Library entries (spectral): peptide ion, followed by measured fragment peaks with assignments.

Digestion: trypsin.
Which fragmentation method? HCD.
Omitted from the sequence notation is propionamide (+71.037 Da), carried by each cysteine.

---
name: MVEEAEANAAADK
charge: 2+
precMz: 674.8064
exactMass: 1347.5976
mz_array: [102.055,104.053,110.071,122.081,129.102,130.086,136.075,147.113,158.101,165.070,175.118,183.150,187.108,199.071,200.102,201.087,201.124,203.121,211.144,212.104,229.119,230.151,231.117,235.144,241.082,246.156,248.160,258.145,259.094,263.139,276.102,294.181,296.123,312.120,312.194,314.135,330.130,333.178,360.159,375.206,381.214,399.225,404.217,427.221,458.296,474.267,475.254,510.256,528.261,545.331,556.249,569.287,589.297,638.354,656.362,660.333,669.327,784.359,789.374,860.406,989.451,1086.481,1100.488,1118.497]
intensity_array: [6.8,12.7,6.9,7.7,31.3,6.8,34.8,17.0,21.4,9.4,22.6,9.9,5.5,5.5,5.7,12.0,10.3,100.0,7.4,7.6,7.1,8.4,31.3,43.0,6.4,7.1,34.2,6.3,7.9,10.3,7.0,7.1,16.3,9.8,12.1,8.5,5.4,12.4,8.0,6.1,7.1,8.7,9.3,8.8,46.8,5.5,7.1,10.6,8.7,13.7,6.3,5.9,9.3,5.6,46.1,17.9,6.6,5.8,18.6,26.3,18.6,23.0,8.1,34.2]
ann: ["imm. E","imm. M",null,null,"y1-H2O","y1-NH3",null,"y1",null,null,null,null,null,null,null,null,null,"a2",null,null,null,null,"b2",null,null,null,null,null,null,null,null,null,null,"EEA-H2O internal",null,null,"EEA internal","y3","b3",null,null,null,"y4",null,null,null,"y5",null,null,null,null,null,"y6",null,null,"y7",null,null,"y8","y9","y10",null,"y11-H2O","y11"]
How sure: 0.99

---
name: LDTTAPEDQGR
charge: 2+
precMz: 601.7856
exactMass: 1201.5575
mz_array: [84.045,84.081,86.097,101.071,102.055,115.086,129.102,130.086,147.113,155.081,157.096,171.113,173.091,175.120,183.113,185.092,200.139,201.123,202.082,203.102,217.081,226.117,229.118,230.077,230.115,232.140,238.120,256.129,272.170,282.107,300.119,300.155,312.155,327.129,330.166,343.162,351.163,353.145,360.198,371.155,389.166,395.191,413.203,466.228,475.224,484.239,515.282,616.286,627.352,634.279,684.290,688.318,701.320,731.344,772.356,788.422,852.462,859.407,873.405,887.419,888.417,914.421,974.454,1089.478]
intensity_array: [7.3,8.3,29.0,5.6,3.3,3.9,8.4,3.4,2.9,3.9,3.1,3.4,4.0,10.5,10.4,13.7,6.5,11.8,3.5,2.9,7.4,4.4,22.5,12.6,3.0,3.8,3.0,8.0,9.1,4.3,4.4,2.8,5.8,3.4,5.2,9.5,8.2,3.0,23.3,11.0,3.6,5.2,6.7,3.3,5.0,4.9,3.7,6.8,7.5,3.0,3.0,4.5,100.0,18.2,22.8,2.8,3.9,5.9,12.2,4.8,5.0,4.2,8.0,2.8]
ann: ["imm. E-H2O",null,"imm. L/I","imm. Q","imm. E",null,null,null,null,"TA-H2O internal",null,null,"TA internal","y1",null,"TT-H2O internal",null,"a2",null,"TT internal","DT internal",null,"b2",null,null,"y2",null,null,null,null,null,null,"b3-H2O",null,"b3",null,"y6++",null,"y3",null,"DTTA internal",null,"b4-H2O",null,"y4","b5-H2O",null,null,null,null,"y6-NH3",null,"y6",null,"y7",null,null,null,"y8",null,null,null,"y9","y10"]
How sure: 0.99

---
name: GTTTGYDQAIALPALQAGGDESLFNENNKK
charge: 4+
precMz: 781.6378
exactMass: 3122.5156
mz_array: [214.450,224.102,230.077,242.117,242.149,244.093,275.207,282.181,299.207,313.186,343.160,410.238,481.277,502.296,503.292,563.248,615.387,632.335,710.344,726.337,729.349,746.379,747.367,761.858,817.381,824.333,826.384,839.391,859.355,876.414,877.366,882.429,891.434,893.450,895.373,908.403,926.413,948.408,957.973,958.454,966.474,967.951,972.437,978.972,990.455,1006.525,1008.464,1039.497,1043.465,1052.493,1058.532,1061.484,1079.498,1093.567,1174.560,1192.571,1222.606,1394.635,1395.640,1434.658,1451.672,1505.662,1522.708,1651.760]
intensity_array: [20.6,11.7,9.0,21.0,43.6,14.5,11.2,51.4,12.7,12.0,14.5,53.6,24.4,12.0,31.3,11.9,10.2,16.3,20.7,20.7,9.6,58.1,17.7,21.6,18.1,9.3,12.8,12.7,45.0,15.2,36.0,22.0,16.4,66.1,41.4,10.4,13.3,10.2,9.7,15.4,100.0,10.2,11.8,10.0,15.9,19.1,12.0,9.8,26.0,13.1,11.6,34.4,34.8,32.3,11.6,16.5,23.6,12.3,13.1,11.0,55.1,9.6,50.2,10.9]
ann: [null,null,"GGD internal","b3-H2O","LQ internal","DQ internal","y2","ALP internal",null,"QAI internal","b4-H2O","PALQ internal","PALQA internal",null,"y4","b6-H2O",null,"y5",null,"y13++","y6-NH3","y6",null,"y14++","y15-NH3++","b8",null,null,null,"y7-NH3","b9-H2O","y16++",null,"y7","b9",null,null,null,"y18-NH3++",null,"y18++",null,null,null,"b10-H2O","y8","b10",null,null,null,"y20++","b11-H2O","b11","y9","b12-H2O","b12","y10","y12","y12 13C","y13-NH3","y13","y14-NH3","y14",null]
How sure: 0.99

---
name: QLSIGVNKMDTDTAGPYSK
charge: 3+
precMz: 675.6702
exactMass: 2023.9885
mz_array: [141.066,147.113,150.734,157.134,169.132,174.806,185.128,196.144,197.128,209.091,212.799,214.155,215.426,216.134,219.688,224.139,225.123,226.118,233.127,234.146,242.149,243.145,268.164,271.138,275.257,295.175,296.159,301.246,313.188,313.222,341.217,381.251,391.169,397.206,408.258,409.246,465.281,466.267,494.259,551.283,564.347,598.081,622.321,661.298,723.365,768.370,800.373,800.863,806.502,838.399,839.391,857.414,939.437,1036.469,1054.464,1137.489,1201.500,1329.601,1443.589,1702.343]
intensity_array: [9.6,11.9,9.0,39.4,11.5,8.2,11.3,64.5,57.8,14.1,7.4,100.0,28.6,14.9,7.9,50.6,18.6,46.4,12.6,49.1,68.6,36.3,14.4,11.6,7.5,45.5,33.3,10.0,42.1,12.2,9.9,36.5,6.9,9.8,20.1,9.5,9.9,22.5,47.2,64.2,18.8,9.3,41.3,13.5,59.4,9.9,18.8,18.6,13.4,42.3,21.2,10.9,37.6,8.4,51.6,34.8,31.6,10.3,9.7,11.4]
ann: [null,"y1",null,null,null,null,null,null,null,null,null,"a2",null,"y2-H2O",null,"b2-H2O","b2-NH3","AGP internal",null,"y2","b2","NK internal",null,"GVN internal",null,null,null,null,null,null,null,null,null,"y3",null,null,null,null,"y4","y5",null,null,"y6",null,"y7",null,null,null,null,"y8",null,null,"y9","y10-H2O","y10",null,null,null,null,null]
How sure: 0.99

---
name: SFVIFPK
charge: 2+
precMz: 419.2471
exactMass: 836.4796
mz_array: [60.045,70.066,72.081,84.081,86.097,87.056,101.107,115.402,120.081,129.103,130.086,144.081,147.113,162.091,185.164,207.113,213.159,214.514,217.134,219.148,226.155,233.164,235.107,244.165,245.128,261.160,301.241,334.176,391.233,504.316,505.329,603.387]
intensity_array: [4.5,2.9,11.5,3.3,3.6,5.0,2.0,1.1,18.0,5.2,2.2,1.4,7.6,6.0,4.8,100.0,6.6,3.2,1.2,4.7,8.0,1.1,20.9,56.3,1.5,1.0,1.1,2.3,18.2,7.3,1.2,10.6]
ann: ["a1","imm. P","imm. V","imm. K-NH3","imm. L/I",null,"imm. K",null,"imm. F","y1-H2O","y1-NH3",null,"y1",null,"VI-CO internal","a2","VI internal",null,"FP-CO internal",null,"y2-H2O","IF-CO internal","b2","y2","FP internal","IF internal",null,"b3","y3","y4",null,"y5"]
How sure: 0.99

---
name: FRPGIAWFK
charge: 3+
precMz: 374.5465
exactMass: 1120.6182
mz_array: [84.081,86.097,99.056,101.108,103.055,112.087,115.087,120.081,129.102,130.049,130.065,130.086,132.081,143.118,147.113,155.081,159.092,170.060,172.108,185.104,187.087,187.144,201.123,229.119,230.128,232.119,233.164,234.128,240.170,245.128,258.123,260.197,261.162,268.166,272.173,274.117,276.171,287.150,289.133,294.181,294.218,301.264,304.176,306.159,311.182,317.132,334.155,342.199,396.270,405.193,430.254,435.238,458.175,458.250,475.281,480.261,488.308,543.339,551.296,571.335,601.391,614.377,642.370,721.400]
intensity_array: [19.3,100.0,5.8,2.1,1.8,2.6,2.8,88.4,24.7,2.0,5.4,15.4,6.5,2.8,34.2,5.7,14.1,1.7,5.1,1.9,8.2,3.7,2.3,3.7,8.1,2.3,26.6,3.1,7.4,3.4,25.0,5.0,6.1,1.8,11.9,2.0,6.6,33.0,6.0,46.8,2.6,1.9,22.2,9.3,2.5,1.5,4.9,5.6,2.0,1.7,10.1,2.8,2.1,69.3,2.9,22.2,15.1,24.9,28.1,21.2,10.7,3.1,2.9,2.3]
ann: ["imm. K-NH3","imm. L/I",null,"imm. K",null,"imm. R-NH3",null,"imm. F","y1-H2O",null,null,"y1-NH3",null,null,"y1","PG internal","imm. W",null,null,null,null,null,null,null,"AW-CO internal","y3-NH3++",null,null,null,null,"AW internal",null,null,"PGI internal",null,null,"y2-H2O","b2-NH3",null,"y2",null,null,"b2","WF-CO internal","RPG internal",null,"WF internal",null,null,"AWF internal","a4",null,null,"b4",null,"y3",null,"a5","y4","b5",null,"a6","b6","y6"]
How sure: 0.99